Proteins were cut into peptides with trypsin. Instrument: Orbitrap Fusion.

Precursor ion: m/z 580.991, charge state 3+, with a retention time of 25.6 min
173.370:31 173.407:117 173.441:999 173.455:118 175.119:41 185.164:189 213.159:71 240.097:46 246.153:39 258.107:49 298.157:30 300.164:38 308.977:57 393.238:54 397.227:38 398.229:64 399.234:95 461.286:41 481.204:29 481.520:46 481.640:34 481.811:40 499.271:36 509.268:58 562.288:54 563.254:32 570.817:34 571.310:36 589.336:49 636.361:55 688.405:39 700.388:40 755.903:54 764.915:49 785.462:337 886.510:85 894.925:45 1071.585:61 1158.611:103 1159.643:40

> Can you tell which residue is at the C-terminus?
R, arginine.

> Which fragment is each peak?
175.119 -> y1; 185.164 -> a2; 213.159 -> b2; 240.097 -> int EQ-H2O; 246.153 -> y2; 258.107 -> int EQ; 393.238 -> y7^2+; 461.286 -> y4; 499.271 -> y9-NH3^2+; 570.817 -> y11-H2O^2+; 571.310 -> y11-NH3^2+; 589.336 -> y5; 636.361 -> y12^2+; 688.405 -> y6; 700.388 -> y13^2+; 755.903 -> y14-H2O^2+; 764.915 -> y14^2+; 785.462 -> y7; 886.510 -> y8; 1071.585 -> y10; 1158.611 -> y11

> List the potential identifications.
VLEQLSGQTPVQSKAR
Match confidence: 99%

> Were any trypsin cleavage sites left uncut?
1 (after K14).

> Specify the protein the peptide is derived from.
Large ribosomal subunit protein uL5A (RPL11A, P0C0W9), residues 36 to 51 (shared; other genes: 1).

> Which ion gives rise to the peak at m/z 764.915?
The signal at m/z 764.915 is annotated y14^2+: the last 14 residues (EQLSGQTPVQSKAR), charge 2+.

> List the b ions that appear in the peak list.
b2.